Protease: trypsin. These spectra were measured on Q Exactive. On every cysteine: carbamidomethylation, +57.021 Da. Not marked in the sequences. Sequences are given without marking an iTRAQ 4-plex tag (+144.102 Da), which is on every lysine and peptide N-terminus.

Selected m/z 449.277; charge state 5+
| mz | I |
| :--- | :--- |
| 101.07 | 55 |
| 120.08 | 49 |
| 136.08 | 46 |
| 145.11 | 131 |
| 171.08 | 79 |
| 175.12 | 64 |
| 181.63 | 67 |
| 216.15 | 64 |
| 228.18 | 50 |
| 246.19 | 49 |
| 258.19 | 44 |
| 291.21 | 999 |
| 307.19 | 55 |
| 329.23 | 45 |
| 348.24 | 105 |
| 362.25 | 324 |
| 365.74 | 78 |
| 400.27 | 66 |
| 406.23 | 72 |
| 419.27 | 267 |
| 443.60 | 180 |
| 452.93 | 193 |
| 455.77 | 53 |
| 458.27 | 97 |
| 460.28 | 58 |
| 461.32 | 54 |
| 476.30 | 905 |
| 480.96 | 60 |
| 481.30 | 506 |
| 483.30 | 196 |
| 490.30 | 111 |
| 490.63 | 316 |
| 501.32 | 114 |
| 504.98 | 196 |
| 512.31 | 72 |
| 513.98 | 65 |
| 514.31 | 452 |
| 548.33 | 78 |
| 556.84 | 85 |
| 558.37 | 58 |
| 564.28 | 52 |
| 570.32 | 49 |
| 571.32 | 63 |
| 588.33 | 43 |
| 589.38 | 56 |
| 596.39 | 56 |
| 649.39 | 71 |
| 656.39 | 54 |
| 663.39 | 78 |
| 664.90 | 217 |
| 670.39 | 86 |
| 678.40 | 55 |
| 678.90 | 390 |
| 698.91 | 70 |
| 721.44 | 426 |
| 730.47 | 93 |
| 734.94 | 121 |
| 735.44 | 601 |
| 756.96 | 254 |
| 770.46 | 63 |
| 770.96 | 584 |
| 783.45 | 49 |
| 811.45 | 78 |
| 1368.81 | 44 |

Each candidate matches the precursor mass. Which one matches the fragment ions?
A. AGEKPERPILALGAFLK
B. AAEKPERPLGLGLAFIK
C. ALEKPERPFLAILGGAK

C

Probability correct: 99%
Peak assignments: 120.08 imm(F) | 145.11 intact tag | 181.63 y2 2+ | 216.15 b1 | 291.21 y1 | 329.23 b2 | 362.25 y2 | 365.74 b4 2+ | 419.27 y3 | 452.93 b9 3+ | 458.27 b3 | 476.30 y4 | 490.63 b10 3+ | 504.98 y13 3+ | 514.31 b11 3+ | 548.33 b7-NH3 2+ | 556.84 b7 2+ | 589.38 y5 | 670.39 b9-NH3 2+ | 678.90 b9 2+ | 730.47 b4 | 735.44 b10 2+ | 756.96 y13 2+ | 770.96 b11 2+